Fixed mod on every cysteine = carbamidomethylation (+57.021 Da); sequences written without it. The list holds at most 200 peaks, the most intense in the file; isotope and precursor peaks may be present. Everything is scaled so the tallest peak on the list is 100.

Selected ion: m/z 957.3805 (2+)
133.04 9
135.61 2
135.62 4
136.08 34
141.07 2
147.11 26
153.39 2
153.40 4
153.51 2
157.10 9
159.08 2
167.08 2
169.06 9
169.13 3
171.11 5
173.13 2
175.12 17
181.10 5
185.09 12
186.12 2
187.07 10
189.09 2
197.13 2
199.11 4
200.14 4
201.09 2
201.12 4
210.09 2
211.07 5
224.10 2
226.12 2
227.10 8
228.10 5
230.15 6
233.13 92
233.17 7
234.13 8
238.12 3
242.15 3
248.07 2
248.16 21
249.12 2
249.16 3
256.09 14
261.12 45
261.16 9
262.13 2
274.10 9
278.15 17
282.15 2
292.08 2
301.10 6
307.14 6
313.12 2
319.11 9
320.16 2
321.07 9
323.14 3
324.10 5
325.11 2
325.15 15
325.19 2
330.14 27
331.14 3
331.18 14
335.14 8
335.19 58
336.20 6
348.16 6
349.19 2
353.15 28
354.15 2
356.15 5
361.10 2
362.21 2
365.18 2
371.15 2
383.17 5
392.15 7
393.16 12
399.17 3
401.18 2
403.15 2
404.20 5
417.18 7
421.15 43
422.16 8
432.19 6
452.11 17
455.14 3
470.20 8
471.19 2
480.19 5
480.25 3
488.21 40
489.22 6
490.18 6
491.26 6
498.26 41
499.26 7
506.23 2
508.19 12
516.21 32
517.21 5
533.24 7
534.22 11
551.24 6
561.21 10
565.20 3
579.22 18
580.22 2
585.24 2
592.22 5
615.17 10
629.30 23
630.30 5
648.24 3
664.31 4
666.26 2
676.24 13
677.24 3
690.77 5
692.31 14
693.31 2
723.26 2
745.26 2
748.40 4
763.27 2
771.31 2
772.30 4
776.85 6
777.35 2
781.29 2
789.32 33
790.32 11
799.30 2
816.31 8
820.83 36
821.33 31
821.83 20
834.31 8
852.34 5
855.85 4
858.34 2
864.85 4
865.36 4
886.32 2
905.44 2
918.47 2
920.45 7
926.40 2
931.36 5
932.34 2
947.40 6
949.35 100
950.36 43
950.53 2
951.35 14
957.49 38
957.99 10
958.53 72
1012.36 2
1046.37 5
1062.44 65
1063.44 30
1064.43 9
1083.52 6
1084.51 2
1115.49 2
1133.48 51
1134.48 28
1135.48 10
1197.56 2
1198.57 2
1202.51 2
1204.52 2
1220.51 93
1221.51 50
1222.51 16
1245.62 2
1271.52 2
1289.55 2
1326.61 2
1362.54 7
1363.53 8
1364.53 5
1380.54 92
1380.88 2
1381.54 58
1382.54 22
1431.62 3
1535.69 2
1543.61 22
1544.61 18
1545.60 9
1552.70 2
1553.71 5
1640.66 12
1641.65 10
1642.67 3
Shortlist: {"EGSPYCSAICCMYSTK": "99%"}
Monoisotopic mass: 1912.7464 Da | Explained intensity: 72% | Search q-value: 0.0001 | Precursor neutral mass: 1912.746 Da | Order taken from the database: E1-G2
Fragment assignments: Imm-C(cam) at 133.04, Imm-Y at 136.08, y1 at 147.11, internal SP-CO at 157.10, a2 at 159.08, internal SP-H2O at 167.08, b2-H2O at 169.06, internal SP at 185.09, b2 at 187.07, internal ST at 189.09, y2-H2O at 230.15, internal PY-CO at 233.13, internal PY-CO isotope at 234.13, internal CS at 248.07, y2 at 248.16, y2 isotope at 249.16, b3-H2O at 256.09, internal PY at 261.12, internal PY isotope at 262.13, b3 at 274.10, internal CM at 292.08, internal CSA-H2O at 301.10, internal CSA at 319.11, internal CC at 321.07, internal YC at 324.10, internal SPY-H2O at 330.14, internal SPY-H2O isotope at 331.14, y3 at 335.19, y3 isotope at 336.20, internal SPY at 348.16, b4-H2O at 353.15, b4-H2O isotope at 354.15, b4 at 371.15, internal PYC at 421.15, internal PYC isotope at 422.16, internal CSAI at 432.19, internal CCM at 452.11, internal CMY at 455.14, y4-H2O at 480.25, y4 at 498.26, y4 isotope at 499.26, internal SPYC at 508.19, b5-H2O at 516.21, b5-H2O isotope at 517.21, b5 at 534.22, internal ICCM at 565.20, internal PYCSA at 579.22, internal PYCSA isotope at 580.22, internal CCMY at 615.17, y5 at 629.30, y5 isotope at 630.30, b6-H2O at 676.24, b6-H2O isotope at 677.24, y11²⁺ at 690.77, internal PYCSAI at 692.31, internal PYCSAI isotope at 693.31, b7-H2O at 763.27, y6-H2O at 771.31, y12²⁺ at 772.30, b7 at 781.29, y6 at 789.32, y13²⁺ at 820.83, y13²⁺ isotope at 821.33, y13²⁺ 2nd isotope at 821.83, b8-H2O at 834.31, b9-H2O at 947.40, y7 at 949.35, y7 isotope at 950.36, y8 at 1062.44, y8 isotope at 1063.44, y9 at 1133.48, y9 isotope at 1134.48, y9 2nd isotope at 1135.48, y10 at 1220.51, y10 isotope at 1221.51, y10 2nd isotope at 1222.51, y11-NH3 at 1363.53, y11-NH3 isotope at 1364.53, y11 at 1380.54, y11 isotope at 1381.54, y11 2nd isotope at 1382.54, y12 at 1543.61, y12 isotope at 1544.61, y12 2nd isotope at 1545.60, y13 at 1640.66, y13 isotope at 1641.65

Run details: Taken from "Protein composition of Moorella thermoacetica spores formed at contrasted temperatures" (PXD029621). The sample material stems from Moorella thermoacetica ATCC 39073. The sample: strain: ATCC 39073; material: spores; treatment: sporulation at 55 °C; medium: meat liver agar; extract: total spore protein extract. The proteins had been digested by trypsin. Instrument used: Exactive Plus. Fragmentation used: HCD.